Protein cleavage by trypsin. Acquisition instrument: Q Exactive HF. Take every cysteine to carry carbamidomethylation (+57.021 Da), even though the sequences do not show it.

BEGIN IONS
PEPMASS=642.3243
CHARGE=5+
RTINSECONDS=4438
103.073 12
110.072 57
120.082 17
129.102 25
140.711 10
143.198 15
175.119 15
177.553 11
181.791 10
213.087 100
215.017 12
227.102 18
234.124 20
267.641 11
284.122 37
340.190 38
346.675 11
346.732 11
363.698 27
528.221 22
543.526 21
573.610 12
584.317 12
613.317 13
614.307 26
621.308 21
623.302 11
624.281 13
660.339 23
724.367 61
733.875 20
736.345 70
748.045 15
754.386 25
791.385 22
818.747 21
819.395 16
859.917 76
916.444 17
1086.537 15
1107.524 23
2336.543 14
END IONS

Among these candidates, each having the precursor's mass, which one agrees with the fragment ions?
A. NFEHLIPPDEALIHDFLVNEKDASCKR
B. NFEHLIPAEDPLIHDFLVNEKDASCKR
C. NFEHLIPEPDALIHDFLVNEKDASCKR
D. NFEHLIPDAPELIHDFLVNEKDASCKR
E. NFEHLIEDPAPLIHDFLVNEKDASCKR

It's D: NFEHLIPDAPELIHDFLVNEKDASCKR. The matched b and y ions number 13 for A, 13 for B, 13 for C, 15 for D and 13 for E.

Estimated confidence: confident, 99%
Peak assignments:
213.087 int. PD
859.917 y14++
736.345 y6
724.367 y18+++
110.072 Imm-H
284.122 int. PDA
754.386 b6
660.339 y11++
1107.524 y9
791.385 y13++
528.221 b4
621.308 y5
818.747 y21+++
733.875 y12++
234.124 a2
227.102 int. PE
916.444 y15++
120.082 Imm-F
175.119 y1
748.045 y19+++
624.281 b5-NH3
573.610 y14+++
623.302 b5-H2O